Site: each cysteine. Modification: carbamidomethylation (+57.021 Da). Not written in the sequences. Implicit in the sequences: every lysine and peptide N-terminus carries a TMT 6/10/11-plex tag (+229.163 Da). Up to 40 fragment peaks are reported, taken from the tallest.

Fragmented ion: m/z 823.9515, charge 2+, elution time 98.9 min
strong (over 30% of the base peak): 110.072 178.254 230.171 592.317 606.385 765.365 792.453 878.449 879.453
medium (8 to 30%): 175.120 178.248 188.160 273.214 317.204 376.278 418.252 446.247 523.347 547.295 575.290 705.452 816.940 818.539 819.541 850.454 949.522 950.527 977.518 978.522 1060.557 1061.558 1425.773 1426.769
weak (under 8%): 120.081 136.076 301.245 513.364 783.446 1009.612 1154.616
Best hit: SEEW(+3.99)LVM(+15.99)FK, fairly high, 90%
PTMs: oxidation to kynurenine on W4 and oxidation on M7
Theoretical neutral mass: 1645.8791 Da
Intensity explained: 48%
Source protein: Phosphoribosylformylglycinamidine synthase (Dhaf_1471, B8FNZ8)
Precursor neutral mass: 1645.888 Da
Fragment annotation:
230.171,cleaved tag
765.365,b4
878.449,b5
606.385,y3-CH4SO
376.278,y1
523.347,y2
446.247,b2
850.454,a5
977.518,b6
317.204,b1
705.452,y4-CH4SO
949.522,a6
575.290,b3
547.295,a3
418.252,a2
818.539,y5-CH4SO
1060.557,b7-CH4SO
120.081,imm F

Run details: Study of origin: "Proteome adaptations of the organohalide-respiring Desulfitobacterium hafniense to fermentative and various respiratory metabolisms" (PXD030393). Taxon: Desulfitobacterium hafniense DCB-2. The sample: strain: DCB-2; material: cells; extract: OFF-Gel peptide fraction; fraction: 02. Digestion enzyme: trypsin. Spectra were acquired by HCD fragmentation; the instrument was Orbitrap Fusion Lumos.